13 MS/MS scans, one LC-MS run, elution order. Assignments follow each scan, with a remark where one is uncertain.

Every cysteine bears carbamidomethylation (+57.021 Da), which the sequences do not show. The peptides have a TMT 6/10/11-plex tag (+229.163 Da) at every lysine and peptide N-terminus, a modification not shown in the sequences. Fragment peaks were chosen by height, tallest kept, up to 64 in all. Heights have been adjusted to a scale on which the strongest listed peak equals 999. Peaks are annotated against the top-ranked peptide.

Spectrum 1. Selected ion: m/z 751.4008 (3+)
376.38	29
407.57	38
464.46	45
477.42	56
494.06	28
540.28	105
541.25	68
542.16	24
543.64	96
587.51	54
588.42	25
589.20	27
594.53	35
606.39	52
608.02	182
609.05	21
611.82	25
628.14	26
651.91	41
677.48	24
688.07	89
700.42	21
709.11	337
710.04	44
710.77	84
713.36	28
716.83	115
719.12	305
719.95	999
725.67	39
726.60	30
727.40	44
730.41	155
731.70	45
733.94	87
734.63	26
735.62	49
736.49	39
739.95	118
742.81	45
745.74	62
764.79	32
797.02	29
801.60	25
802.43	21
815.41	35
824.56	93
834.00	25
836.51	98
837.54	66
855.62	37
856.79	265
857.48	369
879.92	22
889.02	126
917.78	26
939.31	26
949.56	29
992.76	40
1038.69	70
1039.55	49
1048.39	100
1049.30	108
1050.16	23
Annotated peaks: y1 376.38 | y2 477.42 | y3 606.39 | y4 735.62 | y5 836.51 | y7 1038.69 | y11 2+ 719.95 | b1 587.51 | b6 2+ 543.64 | b7 2+ 608.02 | b9 2+ 709.11 | y5 13C 837.54 | y7 13C 1039.55
Best hit: KPENSAESN[Deamidated]TEETK
Match probability: 55%
Other possibilities: KPEN[Deamidated]SAESNTEETK - 30%

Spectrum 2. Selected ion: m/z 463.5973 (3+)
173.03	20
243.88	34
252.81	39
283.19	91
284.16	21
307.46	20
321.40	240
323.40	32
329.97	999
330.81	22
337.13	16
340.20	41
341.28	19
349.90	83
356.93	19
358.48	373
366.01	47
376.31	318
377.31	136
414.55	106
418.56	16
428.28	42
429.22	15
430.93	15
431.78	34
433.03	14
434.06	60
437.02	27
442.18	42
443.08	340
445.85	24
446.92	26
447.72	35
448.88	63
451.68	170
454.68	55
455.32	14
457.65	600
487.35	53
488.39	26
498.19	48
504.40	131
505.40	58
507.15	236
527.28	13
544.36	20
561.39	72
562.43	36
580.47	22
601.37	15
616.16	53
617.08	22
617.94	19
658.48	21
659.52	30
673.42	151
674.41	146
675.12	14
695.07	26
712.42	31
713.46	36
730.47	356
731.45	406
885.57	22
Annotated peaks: y1 376.31 | y2 504.40 | y2 2+ 252.81 | y3 561.39 | y4 658.48 | y4 2+ 329.97 | y5 2+ 358.48 | y6 2+ 451.68 | b3 673.42 | b4 730.47 | b5 2+ 414.55 | b6 2+ 443.08 | y4-NH3 2+ 321.40 | y5-NH3 2+ 349.90 | b4-H2O 712.42 | b7 2+ or y7-H2O 2+ 507.15 | p-H2O 3+ 457.65 | y2 13C 505.40 | y3 13C 562.43
Best hit: QEWGPGQK with an M+1 precursor
Match probability: 99%
Intensity explained: 69%; Order taken from the database: Q1-E2

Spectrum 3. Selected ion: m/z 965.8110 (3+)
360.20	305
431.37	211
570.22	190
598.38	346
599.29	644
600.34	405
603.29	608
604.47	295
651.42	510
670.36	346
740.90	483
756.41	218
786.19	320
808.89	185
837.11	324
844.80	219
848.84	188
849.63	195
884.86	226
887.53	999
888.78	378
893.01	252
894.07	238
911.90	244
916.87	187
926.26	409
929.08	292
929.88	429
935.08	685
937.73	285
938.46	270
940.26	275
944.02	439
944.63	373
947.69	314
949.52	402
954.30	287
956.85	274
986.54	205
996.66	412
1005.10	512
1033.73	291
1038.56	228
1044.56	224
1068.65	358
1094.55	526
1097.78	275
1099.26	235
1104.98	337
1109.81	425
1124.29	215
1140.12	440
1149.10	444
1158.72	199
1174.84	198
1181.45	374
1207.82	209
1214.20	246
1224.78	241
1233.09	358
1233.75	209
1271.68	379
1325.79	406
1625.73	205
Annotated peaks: y4 360.20 | y7 599.29 | y8 670.36 | y10 887.53 | y11 986.54 | y16 1271.68 | y20 2+ 786.19 | y24 2+ 929.08 | b5 603.29 | b10 1038.56 | b11 1109.81 | b29 2+ 1233.09 | y5 or a3 431.37 | b5 13C 604.47
Best hit: SAAGSPPAVAAAGSGNGAGGGGGVGCAPAAGAGR with an M+1 precursor
Match probability: 50%
Other possibilities: SAAGSPPAVAAAGSGN[Deamidated]GAGGGGGVGCAPAAGAGR - 40%

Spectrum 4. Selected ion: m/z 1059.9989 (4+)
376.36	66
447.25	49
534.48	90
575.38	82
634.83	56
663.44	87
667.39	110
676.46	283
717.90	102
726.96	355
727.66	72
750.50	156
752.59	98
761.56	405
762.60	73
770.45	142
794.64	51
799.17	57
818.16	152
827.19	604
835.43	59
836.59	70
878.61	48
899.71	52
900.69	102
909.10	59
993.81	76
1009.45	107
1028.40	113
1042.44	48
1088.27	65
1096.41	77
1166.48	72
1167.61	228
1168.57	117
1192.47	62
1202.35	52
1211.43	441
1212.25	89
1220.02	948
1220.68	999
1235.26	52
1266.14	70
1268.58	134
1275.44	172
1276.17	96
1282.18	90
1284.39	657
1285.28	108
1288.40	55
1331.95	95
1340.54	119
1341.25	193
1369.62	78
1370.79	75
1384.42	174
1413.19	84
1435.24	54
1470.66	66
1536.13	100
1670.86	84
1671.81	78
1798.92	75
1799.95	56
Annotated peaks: y1 376.36 | y2 447.25 | y3 534.48 | y4 663.44 | y5 750.50 | y6 878.61 | y9 1166.48 | y14 2+ 835.43 | y21 2+ 1220.02 | y23 2+ 1340.54 | b5 794.64 | b7 1009.45 | b8 1096.41 | b9 1167.61 | b10 1268.58 | b11 1369.62 | b12 1470.66 | b14 1670.86 | b15 1798.92 | b22 2+ 1284.39 | b27 2+ 1536.13 | b22-H2O 2+ or y22-NH3 2+ 1275.44 | b9 13C 1168.57 | b11 13C 1370.79 | b14 13C 1671.81 | b15 13C 1799.95
Best hit: TCESSNTSATTTSIQPNLENSNSSSELNSSQSESAK with an M+1 precursor
Match probability: 65%
Other possibilities: TCESSNTSATTTSIQPNLEN[Deamidated]SNSSSELNSSQSESAK - 5%; TCESSNTSATTTSIQPNLENSN[Deamidated]SSSELNSSQSESAK - 5%; TCESSNTSATTTSIQPN[Deamidated]LENSNSSSELNSSQSESAK - 5%

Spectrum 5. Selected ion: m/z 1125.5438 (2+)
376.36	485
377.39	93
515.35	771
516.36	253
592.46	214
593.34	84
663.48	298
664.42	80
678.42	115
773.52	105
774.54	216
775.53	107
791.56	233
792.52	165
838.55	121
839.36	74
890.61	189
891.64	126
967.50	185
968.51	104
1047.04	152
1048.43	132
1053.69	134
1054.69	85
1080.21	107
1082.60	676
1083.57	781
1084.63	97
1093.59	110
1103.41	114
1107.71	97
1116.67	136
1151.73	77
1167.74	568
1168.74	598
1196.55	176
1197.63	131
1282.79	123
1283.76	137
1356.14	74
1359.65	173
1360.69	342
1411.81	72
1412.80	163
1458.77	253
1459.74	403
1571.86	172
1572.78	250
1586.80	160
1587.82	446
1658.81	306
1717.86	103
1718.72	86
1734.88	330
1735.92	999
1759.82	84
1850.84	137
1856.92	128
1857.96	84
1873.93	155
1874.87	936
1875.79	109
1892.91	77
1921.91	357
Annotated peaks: y1 376.36 | y3 592.46 | y4 663.48 | y5 791.56 | y6 890.61 | y7 1053.69 | y8 1168.74 | y9 1283.76 | y10 1412.80 | y11 1572.78 | y12 1735.92 | y13 1850.84 | y14 1921.91 | b3 515.35 | b4 678.42 | b5 838.55 | b6 967.50 | b7 1082.60 | b8 1197.63 | b9 1360.69 | b10 1459.74 | b11 1587.82 | b12 1658.81 | b13 1759.82 | b14 1874.87 | y5-H2O 773.52 | y5-NH3 774.54 | y8-NH3 1151.73 | y12-H2O 1717.86 | b14-H2O 1856.92 | p-H2O 2+ 1116.67 | y1 13C 377.39 | b3 13C 516.36 | y3 13C 593.34 | y4 13C 664.42 | y5-NH3 13C 775.53 | b5 13C 839.36 | y6 13C 891.64 | b6 13C 968.51 | y7 13C 1054.69 | y12-H2O 13C 1718.72 | b14-H2O 13C 1857.96 | b14 13C 1875.79
Best hit: VADYCEDN[Deamidated]YVQATDK
Match probability: 65%
Other possibilities: VADYCEDNYVQ[Deamidated]ATDK - 15%; VADYCEDNYVQATDK with an M+1 precursor - 10%

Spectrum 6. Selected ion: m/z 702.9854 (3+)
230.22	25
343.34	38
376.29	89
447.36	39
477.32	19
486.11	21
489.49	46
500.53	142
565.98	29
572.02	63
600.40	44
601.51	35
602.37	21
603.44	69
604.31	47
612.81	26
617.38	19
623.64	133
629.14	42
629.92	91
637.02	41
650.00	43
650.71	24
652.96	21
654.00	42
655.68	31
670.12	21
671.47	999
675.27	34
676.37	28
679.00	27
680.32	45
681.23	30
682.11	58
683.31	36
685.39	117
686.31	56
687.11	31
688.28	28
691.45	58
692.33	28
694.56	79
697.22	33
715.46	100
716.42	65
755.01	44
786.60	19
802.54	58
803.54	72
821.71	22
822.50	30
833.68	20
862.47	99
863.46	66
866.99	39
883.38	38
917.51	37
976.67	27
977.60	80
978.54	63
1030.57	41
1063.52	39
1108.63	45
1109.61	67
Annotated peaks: y3 343.34 | y7 715.46 | y9 977.60 | y9 2+ 489.49 | y10 1108.63 | b7 2+ 500.53 | b8 2+ 565.98 | y11 2+ or b9 2+ 623.64 | b6 or y8 862.47 | y9 13C 978.54
Best hit: GESDD[Dehydrated]FHMDFDSAVAPR
Match probability: 40%
Other possibilities: GESD[Dehydrated]DFHMDFDSAVAPR - 35%; GES[Dehydrated]DDFHMDFDSAVAPR - 10%

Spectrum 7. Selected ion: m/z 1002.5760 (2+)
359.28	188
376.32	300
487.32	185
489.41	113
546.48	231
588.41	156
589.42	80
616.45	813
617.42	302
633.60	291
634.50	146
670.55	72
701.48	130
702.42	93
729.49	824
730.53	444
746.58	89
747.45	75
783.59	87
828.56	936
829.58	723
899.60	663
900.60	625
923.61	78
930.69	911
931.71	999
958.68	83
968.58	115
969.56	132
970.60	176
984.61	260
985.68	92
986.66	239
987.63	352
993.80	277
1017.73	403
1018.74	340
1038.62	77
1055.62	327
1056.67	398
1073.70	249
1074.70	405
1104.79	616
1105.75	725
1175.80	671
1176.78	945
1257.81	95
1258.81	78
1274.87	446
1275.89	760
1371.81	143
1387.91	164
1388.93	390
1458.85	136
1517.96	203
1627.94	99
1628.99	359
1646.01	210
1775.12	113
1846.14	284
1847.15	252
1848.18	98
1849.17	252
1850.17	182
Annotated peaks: y1 376.32 | y2 489.41 | y3 546.48 | y4 633.60 | y5 746.58 | y7 930.69 | y8 1017.73 | y9 1104.79 | y10 1175.80 | y11 1274.87 | y12 1387.91 | b1 359.28 | b2 487.32 | b3 616.45 | b4 729.49 | b5 828.56 | b6 899.60 | b7 986.66 | b8 1073.70 | b14 1627.94 | b7-H2O 968.58 | b7-NH3 969.56 | b8-H2O 1055.62 | b8-NH3 1056.67 | a3 588.41 | a4 701.48 | a7 958.68 | b10 or y11-NH3 1257.81 | b3 13C 617.42 | y4 13C 634.50 | b4 13C 730.53
Best hit: EQEIVASSPSLSGLK with an M+1 precursor
Match probability: 99%
Intensity explained: 52%; Order taken from the database: P9-S10

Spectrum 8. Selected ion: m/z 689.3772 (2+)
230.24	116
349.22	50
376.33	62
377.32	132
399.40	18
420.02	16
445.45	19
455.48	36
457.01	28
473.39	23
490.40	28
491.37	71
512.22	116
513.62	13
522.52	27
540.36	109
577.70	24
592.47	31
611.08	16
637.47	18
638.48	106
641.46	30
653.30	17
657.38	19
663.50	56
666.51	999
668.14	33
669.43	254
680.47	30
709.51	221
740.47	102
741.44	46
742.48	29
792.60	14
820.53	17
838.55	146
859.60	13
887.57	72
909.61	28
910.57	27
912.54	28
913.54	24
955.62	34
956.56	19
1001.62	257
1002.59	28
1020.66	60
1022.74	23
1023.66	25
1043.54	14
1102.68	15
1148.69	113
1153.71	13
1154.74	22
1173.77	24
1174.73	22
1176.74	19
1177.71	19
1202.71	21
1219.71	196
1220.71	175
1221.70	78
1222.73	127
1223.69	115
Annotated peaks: y1 376.33 | y2 491.37 | y3 638.48 | y4 709.51 | y5 838.55 | y6 1001.62 | b1 377.32 | b2 540.36 | b3 669.43 | b4 740.47 | b5 887.57 | b6 1002.59 | y2-H2O 473.39 | y5-H2O 820.53 | a3 641.46 | p-H2O 2+ 680.47 | b4 13C 741.44
Best hit: FYEAFS[Formyl]K
Match probability: 90%
Precursor mass error: +1.2 ppm; Intensity explained: 36%; Order taken from the database: none

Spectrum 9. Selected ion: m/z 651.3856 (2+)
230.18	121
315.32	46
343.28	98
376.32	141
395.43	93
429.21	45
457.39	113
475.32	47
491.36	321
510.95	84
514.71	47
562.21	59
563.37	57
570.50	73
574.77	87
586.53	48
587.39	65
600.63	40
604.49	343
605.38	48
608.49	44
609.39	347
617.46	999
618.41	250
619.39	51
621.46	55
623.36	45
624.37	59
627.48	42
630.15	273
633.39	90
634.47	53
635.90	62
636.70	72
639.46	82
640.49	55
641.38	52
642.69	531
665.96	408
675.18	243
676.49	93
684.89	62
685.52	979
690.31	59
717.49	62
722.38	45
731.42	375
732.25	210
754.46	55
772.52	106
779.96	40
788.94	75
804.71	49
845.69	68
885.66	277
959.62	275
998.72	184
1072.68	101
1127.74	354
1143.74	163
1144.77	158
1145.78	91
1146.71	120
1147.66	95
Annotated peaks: y5 617.46 | y7 845.69 | y8 959.62 | b1 343.28 | b2 457.39 | b3 570.50 | b4 685.52 | b5 772.52 | b6 885.66 | b7 998.72 | b8 1127.74 | b5-H2O 754.46 | a1 315.32 | p-H2O 2+ 642.69 | y5 13C 618.41
Best hit: LNIDSIIQ[Deamidated]R
Match probability: 99%
Precursor mass error: +1.0 ppm; Intensity explained: 45%; Order taken from the database: none

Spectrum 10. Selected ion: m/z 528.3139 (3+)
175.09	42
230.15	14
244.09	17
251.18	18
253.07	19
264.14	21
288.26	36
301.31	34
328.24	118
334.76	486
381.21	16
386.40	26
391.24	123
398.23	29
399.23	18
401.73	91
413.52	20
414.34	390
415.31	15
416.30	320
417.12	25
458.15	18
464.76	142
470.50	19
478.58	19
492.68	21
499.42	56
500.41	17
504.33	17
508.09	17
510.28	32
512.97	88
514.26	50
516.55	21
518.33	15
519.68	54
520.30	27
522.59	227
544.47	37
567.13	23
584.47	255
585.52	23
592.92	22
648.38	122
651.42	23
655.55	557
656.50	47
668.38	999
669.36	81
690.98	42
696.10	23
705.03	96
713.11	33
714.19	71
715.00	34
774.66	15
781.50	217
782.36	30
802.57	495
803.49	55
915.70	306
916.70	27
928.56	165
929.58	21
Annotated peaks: y1 175.09 | y2 288.26 | y3 416.30 | y5 668.38 | y5 2+ 334.76 | y6 781.50 | y6 2+ 391.24 | y7 928.56 | y7 2+ 464.76 | b1 301.31 | b2 414.34 | b4 655.55 | b4 2+ 328.24 | b5 802.57 | b5 2+ 401.73 | b6 915.70 | b8 2+ 584.47 | b9 2+ 648.38 | b10 2+ 705.03 | y5-NH3 651.42 | a2 386.40 | a3 499.42 | p-H2O 3+ 522.59 | b2 13C 415.31 | y3 13C 417.12 | b4 13C 656.50 | y5 13C 669.36 | y6 13C 782.36 | b5 13C 803.49 | b6 13C 916.70 | y7 13C 929.58
Best hit: AIIQFLHDQLR
Match probability: 99%
Precursor mass error: +0.3 ppm; Intensity explained: 86%; Order taken from the database: I3-Q4, H7-D8

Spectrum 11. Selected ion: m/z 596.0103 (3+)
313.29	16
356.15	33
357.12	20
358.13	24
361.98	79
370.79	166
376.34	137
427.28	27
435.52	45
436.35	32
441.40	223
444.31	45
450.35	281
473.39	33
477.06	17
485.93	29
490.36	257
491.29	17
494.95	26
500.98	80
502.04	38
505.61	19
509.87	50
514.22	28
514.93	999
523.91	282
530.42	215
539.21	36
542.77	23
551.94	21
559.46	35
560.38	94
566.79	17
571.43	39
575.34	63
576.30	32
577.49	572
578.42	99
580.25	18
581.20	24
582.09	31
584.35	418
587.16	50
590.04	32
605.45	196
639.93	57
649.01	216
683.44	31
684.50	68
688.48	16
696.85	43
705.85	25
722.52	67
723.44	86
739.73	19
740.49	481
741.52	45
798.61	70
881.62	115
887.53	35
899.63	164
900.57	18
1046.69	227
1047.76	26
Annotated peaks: y1 376.34 | y2 490.36 | y3 577.49 | y4 740.49 | y4 2+ 370.79 | y5 887.53 | y5 2+ 444.31 | y6 2+ 494.95 | y7 2+ 551.94 | b3 571.43 | b4 684.50 | b5 798.61 | b6 899.63 | b6 2+ 450.35 | b7 1046.69 | b7 2+ 523.91 | b8 2+ 605.45 | b9 2+ 649.01 | y2-NH3 473.39 | y3-H2O 559.46 | y3-NH3 560.38 | y4-H2O 722.52 | y4-NH3 723.44 | b6-H2O 881.62 | b6-H2O 2+ 441.40 | b7-H2O 2+ 514.93 | b9-H2O 2+ 639.93 | y2 13C 491.29 | y3 13C 578.42 | y4 13C 741.52 | b6 13C 900.57 | b7 13C 1047.76
Best hit: S[Formyl]LIINTFYSNK
Match probability: 85%
Precursor mass error: +0.7 ppm; Intensity explained: 76%; Order taken from the database: S1-I3

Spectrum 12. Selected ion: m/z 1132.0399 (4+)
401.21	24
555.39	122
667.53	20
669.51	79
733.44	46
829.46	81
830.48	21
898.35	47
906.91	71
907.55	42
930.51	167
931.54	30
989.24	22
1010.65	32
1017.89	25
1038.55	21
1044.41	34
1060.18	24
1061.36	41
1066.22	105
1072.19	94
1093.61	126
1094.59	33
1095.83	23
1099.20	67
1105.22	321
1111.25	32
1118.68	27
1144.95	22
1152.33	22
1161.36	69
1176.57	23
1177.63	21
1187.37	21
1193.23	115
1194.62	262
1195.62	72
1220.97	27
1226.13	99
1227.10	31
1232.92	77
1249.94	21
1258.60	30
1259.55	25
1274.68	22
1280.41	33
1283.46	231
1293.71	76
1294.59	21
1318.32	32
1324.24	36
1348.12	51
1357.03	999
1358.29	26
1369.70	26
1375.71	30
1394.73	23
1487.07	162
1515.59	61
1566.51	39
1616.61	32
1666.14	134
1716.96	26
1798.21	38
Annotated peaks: y3 401.21 | y5 555.39 | y6 669.51 | y7 829.46 | y8 930.51 | y9 1093.61 | y10 1194.62 | y11 1293.71 | y12 1394.73 | b4 733.44 | b19 2+ 1105.22 | b21 2+ 1226.13 | b22 2+ 1283.46 | b23 2+ 1357.03 | b25 2+ 1487.07 | b27 2+ 1566.51 | b29 2+ 1666.14 | b30 2+ 1716.96 | y10-H2O 1176.57 | y8 13C 931.54 | y9 13C 1094.59 | y10 13C 1195.62 | y11 13C 1294.59
Best hit: EITCPPPPVIYN[Deamidated]GAHTGSSLEDFPYGTTVTYTCNPGPER
Match probability: 75%
Other possibilities: EITCPPPPVIYNGAHTGSSLEDFPYGTTVTYTCNPGPER with an M+1 precursor - 5%

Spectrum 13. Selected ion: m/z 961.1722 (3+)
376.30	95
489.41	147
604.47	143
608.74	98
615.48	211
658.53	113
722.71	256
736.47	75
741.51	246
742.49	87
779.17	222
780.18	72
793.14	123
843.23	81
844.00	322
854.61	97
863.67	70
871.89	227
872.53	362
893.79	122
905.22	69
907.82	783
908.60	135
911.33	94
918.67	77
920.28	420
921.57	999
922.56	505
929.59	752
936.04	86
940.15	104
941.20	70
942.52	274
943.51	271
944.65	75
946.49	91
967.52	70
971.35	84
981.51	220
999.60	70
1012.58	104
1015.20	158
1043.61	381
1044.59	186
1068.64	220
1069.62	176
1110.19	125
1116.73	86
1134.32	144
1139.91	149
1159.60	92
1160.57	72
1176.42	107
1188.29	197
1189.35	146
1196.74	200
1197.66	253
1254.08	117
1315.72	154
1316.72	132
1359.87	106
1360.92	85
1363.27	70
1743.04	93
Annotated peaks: y1 376.30 | y2 489.41 | y3 604.47 | y4 741.51 | y5 854.61 | y7 1116.73 | y9 1359.87 | y13 2+ 871.89 | y14 2+ 920.28 | y18 2+ 1134.32 | b4 615.48 | b7 942.52 | b8 1043.61 | b19 2+ 1139.91 | b21 2+ 1254.08 | b20-H2O 2+ 1188.29 | y4 13C 742.49 | b8 13C 1044.59 | y9 13C 1360.92
Best hit: ASLNPS[Formyl]DTPPSVVNEDFLHDLK
Match probability: 80%
Other possibilities: ASLNPSDT[Formyl]PPSVVNEDFLHDLK - 5%

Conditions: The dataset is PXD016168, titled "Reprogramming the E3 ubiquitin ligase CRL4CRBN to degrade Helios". Biological source: Homo sapiens. The sample: run type: fraction series; strain: Jurkat; material: cells; health: T-cell acute lymphoblastic leukemia cell line; time: 4 hours; tmt channels: vehicle (DMSO) x3, ALV1 1 µM, ALV2 1 µM; fraction: 18. Digestion protease: trypsin. Tandem mass spectra were obtained on Orbitrap Fusion Lumos by means of CID fragmentation. Expect fragment mass errors of up to 0.5 m/z.